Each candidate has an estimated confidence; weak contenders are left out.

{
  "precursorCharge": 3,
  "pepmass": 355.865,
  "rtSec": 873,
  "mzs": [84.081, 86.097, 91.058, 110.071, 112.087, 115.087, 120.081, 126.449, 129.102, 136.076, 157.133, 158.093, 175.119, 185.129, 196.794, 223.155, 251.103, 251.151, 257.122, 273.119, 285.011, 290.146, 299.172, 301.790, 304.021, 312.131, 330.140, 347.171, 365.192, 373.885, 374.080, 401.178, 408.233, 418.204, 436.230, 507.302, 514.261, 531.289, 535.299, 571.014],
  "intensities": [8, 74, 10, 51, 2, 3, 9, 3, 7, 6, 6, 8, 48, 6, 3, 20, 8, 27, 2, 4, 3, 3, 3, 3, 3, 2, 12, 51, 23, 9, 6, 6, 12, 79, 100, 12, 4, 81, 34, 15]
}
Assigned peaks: 175.119 y1, 290.146 y2, 347.171 y3, 418.204 y4, 531.289 y5, 251.151 b2, 365.192 b3, 436.230 b4, 535.299 b5, 158.093 y1-NH3, 273.119 y2-NH3, 330.140 y3-NH3, 401.178 y4-NH3, 514.261 y5-NH3, 223.155 a2, 408.233 a4, 507.302 a5, 157.133 int. LA-CO, 185.129 int. LA, 299.172 int. INA, 86.097 L/I immonium, 110.071 H immonium, 112.087 R-NH3 immonium
ID: HINAVLAGDR (0.99)
PTMs: none
Formula: C45H76N16O14
Calculated mass: 1064.5727 Da
Bond coverage: 8 of 9
Taxon: Sordaria macrospora
Observed mass: 1064.573 Da

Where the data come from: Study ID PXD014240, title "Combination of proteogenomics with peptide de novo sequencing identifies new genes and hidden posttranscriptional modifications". Sample: Sordaria macrospora. The protease used was trypsin.